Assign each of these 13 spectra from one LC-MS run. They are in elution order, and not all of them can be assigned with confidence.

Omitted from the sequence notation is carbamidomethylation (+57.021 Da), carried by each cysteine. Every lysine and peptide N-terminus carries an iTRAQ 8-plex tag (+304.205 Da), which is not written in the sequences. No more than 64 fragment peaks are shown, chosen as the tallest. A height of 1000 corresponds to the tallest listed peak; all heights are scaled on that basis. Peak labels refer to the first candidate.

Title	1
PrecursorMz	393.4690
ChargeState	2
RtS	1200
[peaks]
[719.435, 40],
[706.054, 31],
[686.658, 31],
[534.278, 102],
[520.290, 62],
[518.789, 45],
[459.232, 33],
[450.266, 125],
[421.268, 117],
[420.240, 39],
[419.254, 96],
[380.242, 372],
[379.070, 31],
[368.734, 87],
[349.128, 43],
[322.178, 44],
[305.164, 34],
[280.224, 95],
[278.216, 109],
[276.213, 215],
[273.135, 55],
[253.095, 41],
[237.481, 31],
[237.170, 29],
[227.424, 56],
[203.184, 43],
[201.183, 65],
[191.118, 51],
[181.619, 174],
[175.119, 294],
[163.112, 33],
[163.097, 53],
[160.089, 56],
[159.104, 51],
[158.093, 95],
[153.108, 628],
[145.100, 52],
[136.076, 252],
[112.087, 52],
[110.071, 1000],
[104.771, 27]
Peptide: no peptide assigned
Precursor neutral mass: 784.923 Da

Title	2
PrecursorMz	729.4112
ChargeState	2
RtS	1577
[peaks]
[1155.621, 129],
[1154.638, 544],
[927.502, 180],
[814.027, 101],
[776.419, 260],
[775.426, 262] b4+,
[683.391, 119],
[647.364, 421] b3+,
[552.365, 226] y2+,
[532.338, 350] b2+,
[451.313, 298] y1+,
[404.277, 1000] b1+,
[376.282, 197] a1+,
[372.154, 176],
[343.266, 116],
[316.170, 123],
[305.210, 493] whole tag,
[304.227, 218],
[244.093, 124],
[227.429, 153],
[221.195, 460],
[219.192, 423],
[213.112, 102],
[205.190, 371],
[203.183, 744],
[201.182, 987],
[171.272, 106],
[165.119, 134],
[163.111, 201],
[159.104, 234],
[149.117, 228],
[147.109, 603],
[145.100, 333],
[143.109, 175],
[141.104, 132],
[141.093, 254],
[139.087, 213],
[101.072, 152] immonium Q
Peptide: VQDQMTK, highly likely, 85%
Modifications: only the fixed ones
Chemical formula: C48[13C]14H108N16[15N]2O19S
Precursor neutral mass: 1456.808 Da

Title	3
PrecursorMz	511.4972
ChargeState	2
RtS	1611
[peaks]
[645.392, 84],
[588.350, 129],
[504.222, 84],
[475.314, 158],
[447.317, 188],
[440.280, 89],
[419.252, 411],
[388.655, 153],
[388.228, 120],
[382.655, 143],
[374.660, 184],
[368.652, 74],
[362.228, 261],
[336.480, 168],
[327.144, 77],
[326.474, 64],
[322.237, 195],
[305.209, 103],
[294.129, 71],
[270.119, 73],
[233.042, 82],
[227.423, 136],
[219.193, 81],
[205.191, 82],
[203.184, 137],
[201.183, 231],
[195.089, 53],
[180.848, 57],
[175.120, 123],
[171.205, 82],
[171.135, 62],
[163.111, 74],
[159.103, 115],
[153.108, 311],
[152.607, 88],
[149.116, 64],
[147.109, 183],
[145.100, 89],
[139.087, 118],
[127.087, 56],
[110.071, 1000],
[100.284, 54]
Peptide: no confident match
Precursor neutral mass: 1020.980 Da

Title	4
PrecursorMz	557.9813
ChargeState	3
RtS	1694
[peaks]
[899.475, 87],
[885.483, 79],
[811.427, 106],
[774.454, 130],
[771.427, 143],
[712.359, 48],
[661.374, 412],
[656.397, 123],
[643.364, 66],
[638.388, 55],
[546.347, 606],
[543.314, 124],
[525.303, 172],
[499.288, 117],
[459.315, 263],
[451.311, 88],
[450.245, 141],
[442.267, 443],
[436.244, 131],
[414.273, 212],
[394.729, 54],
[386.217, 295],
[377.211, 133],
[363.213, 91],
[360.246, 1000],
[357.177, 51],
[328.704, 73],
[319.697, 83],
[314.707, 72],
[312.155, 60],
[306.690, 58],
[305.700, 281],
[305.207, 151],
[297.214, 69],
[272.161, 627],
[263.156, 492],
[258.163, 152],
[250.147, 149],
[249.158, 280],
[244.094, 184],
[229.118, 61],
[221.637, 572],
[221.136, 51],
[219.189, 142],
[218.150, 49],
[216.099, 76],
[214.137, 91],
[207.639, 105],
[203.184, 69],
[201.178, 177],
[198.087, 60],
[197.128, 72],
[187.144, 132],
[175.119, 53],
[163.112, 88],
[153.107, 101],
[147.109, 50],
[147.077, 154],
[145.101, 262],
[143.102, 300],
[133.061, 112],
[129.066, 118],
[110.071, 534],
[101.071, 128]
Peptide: no reliable match
Precursor neutral mass: 1670.922 Da

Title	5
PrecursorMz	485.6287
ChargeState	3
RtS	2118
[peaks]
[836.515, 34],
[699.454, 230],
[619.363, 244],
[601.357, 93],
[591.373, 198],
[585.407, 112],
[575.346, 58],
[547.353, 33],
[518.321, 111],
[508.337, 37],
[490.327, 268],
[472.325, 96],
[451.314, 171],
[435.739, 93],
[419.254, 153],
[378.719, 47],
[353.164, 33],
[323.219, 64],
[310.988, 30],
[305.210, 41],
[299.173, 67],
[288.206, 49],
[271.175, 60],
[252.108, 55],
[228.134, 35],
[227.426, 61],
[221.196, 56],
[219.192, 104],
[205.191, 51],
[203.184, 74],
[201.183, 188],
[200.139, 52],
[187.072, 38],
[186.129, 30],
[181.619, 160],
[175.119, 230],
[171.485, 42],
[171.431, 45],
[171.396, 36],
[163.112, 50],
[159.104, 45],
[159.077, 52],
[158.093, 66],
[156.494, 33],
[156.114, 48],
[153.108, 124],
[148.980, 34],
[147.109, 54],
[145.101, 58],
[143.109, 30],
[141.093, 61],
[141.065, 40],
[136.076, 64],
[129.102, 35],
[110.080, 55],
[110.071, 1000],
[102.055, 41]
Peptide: no reliable match
Precursor neutral mass: 1453.864 Da

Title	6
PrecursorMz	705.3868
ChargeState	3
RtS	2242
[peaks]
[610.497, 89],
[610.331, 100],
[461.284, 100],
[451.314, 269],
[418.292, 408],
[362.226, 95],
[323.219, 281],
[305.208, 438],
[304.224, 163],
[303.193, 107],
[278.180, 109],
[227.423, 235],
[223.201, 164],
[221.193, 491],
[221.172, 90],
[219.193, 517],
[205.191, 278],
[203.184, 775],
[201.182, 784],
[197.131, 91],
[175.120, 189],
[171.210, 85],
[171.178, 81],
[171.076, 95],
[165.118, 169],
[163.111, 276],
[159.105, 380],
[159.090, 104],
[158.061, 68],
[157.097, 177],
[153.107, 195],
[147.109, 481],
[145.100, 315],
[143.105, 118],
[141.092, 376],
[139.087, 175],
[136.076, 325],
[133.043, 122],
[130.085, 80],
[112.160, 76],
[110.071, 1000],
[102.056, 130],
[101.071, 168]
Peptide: no peptide assigned
Precursor neutral mass: 2113.139 Da

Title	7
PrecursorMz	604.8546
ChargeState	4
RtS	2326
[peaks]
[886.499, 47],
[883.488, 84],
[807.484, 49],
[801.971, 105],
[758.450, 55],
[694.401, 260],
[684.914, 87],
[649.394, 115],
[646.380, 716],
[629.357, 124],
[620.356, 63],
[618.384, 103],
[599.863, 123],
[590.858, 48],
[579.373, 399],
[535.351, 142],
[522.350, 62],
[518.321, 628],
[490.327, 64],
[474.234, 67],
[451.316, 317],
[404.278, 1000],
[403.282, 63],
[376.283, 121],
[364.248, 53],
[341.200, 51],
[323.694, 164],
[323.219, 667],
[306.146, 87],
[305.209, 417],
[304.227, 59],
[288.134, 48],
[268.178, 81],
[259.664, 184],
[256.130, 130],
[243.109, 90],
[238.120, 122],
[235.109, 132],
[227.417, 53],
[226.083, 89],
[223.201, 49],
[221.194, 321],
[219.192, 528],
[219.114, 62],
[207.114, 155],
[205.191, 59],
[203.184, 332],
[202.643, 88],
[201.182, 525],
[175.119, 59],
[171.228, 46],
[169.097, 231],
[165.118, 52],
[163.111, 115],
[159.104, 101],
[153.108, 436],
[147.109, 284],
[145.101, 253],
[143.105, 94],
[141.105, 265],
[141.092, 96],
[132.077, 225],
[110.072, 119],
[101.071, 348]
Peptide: unassigned
Precursor neutral mass: 2415.389 Da

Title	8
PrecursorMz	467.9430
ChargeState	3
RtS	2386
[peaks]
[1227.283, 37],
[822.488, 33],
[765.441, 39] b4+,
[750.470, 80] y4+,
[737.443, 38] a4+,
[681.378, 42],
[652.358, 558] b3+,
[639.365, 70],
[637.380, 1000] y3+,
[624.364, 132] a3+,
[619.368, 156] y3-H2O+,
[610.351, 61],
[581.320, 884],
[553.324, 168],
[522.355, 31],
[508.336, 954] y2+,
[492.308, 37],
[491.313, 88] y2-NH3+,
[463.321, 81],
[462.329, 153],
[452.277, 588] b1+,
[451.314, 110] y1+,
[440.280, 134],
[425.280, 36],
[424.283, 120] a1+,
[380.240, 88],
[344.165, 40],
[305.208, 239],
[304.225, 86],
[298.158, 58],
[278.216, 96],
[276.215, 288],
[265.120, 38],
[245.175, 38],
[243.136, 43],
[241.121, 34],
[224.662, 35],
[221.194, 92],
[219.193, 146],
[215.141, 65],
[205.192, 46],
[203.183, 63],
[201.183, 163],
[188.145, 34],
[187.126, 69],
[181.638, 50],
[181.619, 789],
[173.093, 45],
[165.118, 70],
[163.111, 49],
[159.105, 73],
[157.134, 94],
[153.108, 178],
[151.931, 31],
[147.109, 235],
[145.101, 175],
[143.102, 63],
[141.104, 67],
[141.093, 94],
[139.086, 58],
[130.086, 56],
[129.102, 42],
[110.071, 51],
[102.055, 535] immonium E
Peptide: FAELEGK, more likely than not, 80%
Precursor neutral mass: 1400.807 Da

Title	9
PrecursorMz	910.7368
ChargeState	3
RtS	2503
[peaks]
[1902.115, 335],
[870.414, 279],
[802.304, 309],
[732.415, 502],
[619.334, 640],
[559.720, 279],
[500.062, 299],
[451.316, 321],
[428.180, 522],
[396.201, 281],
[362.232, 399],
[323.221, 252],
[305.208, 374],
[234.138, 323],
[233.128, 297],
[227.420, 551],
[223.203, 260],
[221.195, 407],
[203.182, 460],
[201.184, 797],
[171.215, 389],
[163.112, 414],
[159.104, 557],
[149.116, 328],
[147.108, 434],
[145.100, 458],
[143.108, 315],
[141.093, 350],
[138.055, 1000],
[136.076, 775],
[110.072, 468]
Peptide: unidentified
Precursor neutral mass: 2729.189 Da

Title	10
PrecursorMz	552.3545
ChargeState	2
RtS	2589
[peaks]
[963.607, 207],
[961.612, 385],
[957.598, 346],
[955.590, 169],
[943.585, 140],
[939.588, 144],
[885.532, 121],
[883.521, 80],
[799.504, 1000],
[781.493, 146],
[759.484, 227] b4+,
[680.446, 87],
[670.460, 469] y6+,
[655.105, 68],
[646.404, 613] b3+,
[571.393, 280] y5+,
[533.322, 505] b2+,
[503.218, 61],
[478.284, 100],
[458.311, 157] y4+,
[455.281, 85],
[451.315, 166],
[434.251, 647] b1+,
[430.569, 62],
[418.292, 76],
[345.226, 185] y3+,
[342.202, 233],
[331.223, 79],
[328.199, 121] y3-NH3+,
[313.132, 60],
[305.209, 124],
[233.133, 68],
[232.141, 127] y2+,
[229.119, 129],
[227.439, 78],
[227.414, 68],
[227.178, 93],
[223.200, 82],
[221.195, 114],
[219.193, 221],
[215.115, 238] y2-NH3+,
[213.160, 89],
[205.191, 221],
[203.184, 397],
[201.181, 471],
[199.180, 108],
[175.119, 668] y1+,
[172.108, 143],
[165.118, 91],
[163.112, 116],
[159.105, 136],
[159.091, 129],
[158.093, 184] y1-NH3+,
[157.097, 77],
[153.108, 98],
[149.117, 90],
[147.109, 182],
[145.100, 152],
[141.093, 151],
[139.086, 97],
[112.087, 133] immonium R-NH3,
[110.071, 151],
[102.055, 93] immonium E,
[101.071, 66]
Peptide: EVLLLGR, highly likely, 95%
Modifications: only the fixed ones
Chemical formula: C43[13C]7H90N13[15N]O13
Precursor neutral mass: 1102.694 Da

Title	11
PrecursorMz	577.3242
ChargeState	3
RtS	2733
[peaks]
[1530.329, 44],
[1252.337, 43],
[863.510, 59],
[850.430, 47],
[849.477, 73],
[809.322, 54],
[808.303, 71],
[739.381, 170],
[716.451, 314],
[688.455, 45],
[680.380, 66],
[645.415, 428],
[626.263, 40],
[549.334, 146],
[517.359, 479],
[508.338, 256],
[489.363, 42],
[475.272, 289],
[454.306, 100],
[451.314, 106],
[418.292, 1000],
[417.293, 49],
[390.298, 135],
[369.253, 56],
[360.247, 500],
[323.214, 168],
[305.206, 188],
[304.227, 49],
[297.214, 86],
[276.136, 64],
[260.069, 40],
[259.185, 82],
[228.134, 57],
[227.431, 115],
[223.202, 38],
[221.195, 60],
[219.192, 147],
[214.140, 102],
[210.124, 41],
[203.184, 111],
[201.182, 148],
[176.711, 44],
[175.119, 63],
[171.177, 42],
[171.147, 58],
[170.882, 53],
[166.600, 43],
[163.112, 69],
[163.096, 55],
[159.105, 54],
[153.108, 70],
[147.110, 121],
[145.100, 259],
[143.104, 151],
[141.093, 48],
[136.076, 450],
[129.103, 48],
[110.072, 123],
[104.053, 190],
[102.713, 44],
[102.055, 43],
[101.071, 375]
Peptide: unidentified
Precursor neutral mass: 1728.951 Da

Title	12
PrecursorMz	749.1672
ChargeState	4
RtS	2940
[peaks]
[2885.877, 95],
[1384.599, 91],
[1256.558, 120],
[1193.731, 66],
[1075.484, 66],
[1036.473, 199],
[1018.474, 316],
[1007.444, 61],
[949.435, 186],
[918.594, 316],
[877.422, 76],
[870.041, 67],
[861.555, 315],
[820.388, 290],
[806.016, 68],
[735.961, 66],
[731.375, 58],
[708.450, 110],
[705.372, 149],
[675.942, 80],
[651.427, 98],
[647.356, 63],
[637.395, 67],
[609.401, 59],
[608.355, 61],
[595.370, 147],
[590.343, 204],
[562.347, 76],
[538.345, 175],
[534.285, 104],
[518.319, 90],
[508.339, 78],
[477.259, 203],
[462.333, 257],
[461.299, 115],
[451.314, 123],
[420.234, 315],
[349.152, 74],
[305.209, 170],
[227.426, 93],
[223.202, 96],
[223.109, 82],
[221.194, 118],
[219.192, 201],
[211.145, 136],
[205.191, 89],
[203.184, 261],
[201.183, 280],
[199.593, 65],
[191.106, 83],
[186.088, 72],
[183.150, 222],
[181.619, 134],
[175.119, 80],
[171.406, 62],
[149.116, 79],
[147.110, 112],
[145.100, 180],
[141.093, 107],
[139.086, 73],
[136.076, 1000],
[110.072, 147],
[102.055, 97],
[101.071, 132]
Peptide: no peptide assigned
Precursor neutral mass: 2992.640 Da

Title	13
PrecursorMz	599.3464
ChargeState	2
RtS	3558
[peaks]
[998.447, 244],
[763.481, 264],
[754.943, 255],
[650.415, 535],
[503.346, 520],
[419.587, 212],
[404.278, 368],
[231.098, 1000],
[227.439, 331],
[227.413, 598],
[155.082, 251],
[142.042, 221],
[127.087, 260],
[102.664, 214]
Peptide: not identified
Precursor neutral mass: 1196.678 Da

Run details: The analysed material came from Capra hircus. Sample conditions: strain: Anhui white goat; material: ovary; itraq mix: prepubertal and pubertal ovaries. Cleaved with trypsin. Acquisition instrument: Q Exactive HF.